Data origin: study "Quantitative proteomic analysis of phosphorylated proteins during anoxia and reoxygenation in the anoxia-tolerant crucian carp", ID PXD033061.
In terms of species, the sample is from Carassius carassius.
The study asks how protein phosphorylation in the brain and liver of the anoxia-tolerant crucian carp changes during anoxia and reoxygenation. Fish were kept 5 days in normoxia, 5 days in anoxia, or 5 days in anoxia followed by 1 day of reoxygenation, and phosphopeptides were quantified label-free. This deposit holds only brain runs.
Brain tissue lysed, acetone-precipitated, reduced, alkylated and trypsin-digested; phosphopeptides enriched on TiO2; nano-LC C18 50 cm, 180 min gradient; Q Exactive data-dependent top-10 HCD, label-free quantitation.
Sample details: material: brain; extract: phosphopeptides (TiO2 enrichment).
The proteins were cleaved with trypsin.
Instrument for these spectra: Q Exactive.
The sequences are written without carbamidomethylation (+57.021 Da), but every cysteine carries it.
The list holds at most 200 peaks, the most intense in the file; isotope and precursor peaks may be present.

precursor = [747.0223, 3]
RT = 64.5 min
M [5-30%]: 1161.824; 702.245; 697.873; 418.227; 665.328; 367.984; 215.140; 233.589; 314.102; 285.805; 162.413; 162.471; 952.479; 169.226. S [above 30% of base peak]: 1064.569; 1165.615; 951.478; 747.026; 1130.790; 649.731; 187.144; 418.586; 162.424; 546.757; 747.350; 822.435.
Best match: MDKNNDDQITLEEFKEAAK (fairly high)
Formula: C94H151N25O36S
Calculated mass: 2238.0474 Da
Precursor error: -1.1 ppm
Explained intensity: 52%
Bonds covered: 5 of 18
Neutral mass: 2238.045 Da
Order taken from the database: M1-I9, E13-K15, E16-K19
Labelled peaks: 418.227: y4, 822.435: y7 +EFK, 951.478: y8 +E, 1064.569: y9 +L, 1165.615: y10 +T, 747.026: precursor+++, 187.144: internal IT-CO, 215.140: internal IT, 952.479: y8 iso1